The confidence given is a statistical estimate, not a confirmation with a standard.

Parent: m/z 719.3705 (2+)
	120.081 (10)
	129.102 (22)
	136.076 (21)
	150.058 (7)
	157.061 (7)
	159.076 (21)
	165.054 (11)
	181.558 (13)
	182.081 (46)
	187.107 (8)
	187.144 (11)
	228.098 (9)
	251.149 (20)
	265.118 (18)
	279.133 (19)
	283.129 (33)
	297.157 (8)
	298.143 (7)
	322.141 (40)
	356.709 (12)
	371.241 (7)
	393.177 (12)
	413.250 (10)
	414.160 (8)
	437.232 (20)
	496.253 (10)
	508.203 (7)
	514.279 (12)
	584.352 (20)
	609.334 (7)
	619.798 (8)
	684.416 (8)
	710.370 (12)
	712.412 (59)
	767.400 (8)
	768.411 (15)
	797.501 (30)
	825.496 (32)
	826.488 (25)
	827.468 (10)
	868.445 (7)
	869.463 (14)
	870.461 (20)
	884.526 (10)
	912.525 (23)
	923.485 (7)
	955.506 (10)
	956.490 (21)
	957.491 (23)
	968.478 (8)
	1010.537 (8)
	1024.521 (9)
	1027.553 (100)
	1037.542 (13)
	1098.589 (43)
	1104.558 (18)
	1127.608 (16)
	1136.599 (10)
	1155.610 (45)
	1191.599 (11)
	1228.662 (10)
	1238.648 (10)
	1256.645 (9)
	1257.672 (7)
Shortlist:
  TIRNVQLSDAGTY 99%
PTMs: none | Chemical formula: C61H100N18O22 | Backbone bonds with an ion: 9 of 12 | Source protein: Basement membrane-specific heparan sulfate proteoglycan core protein (HSPG2, P98160) | Neutral mass: 1436.726 Da
Ions assigned: b(9) = 1027.55, b(6) = 712.41, y(1) = 182.08, b(11) = 1155.61, b(10) = 1098.59, y(3)-H2O = 322.14, y(2) = 283.13, b(7) = 825.50, a(7) = 797.50, b(8) = 912.53, Imm-Y = 136.08, int GT = 159.08, b(5) = 584.35, y(2)-H2O = 265.12, b(6)^2 = 356.71, precursor-H2O^2 = 710.37, y(4)-H2O = 393.18, b(9)^2 = 514.28, a(2) = 187.14, b(7)^2 = 413.25, a(8) = 884.53, b(12)-H2O = 1238.65, a(6) = 684.42, b(3) = 371.24, y(5)-H2O = 508.20

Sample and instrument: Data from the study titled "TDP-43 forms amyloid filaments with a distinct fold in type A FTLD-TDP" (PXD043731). Biological source: Homo sapiens. The proteins underwent chymotrypsin digestion. Fragmentation: HCD; instrument: Orbitrap Eclipse.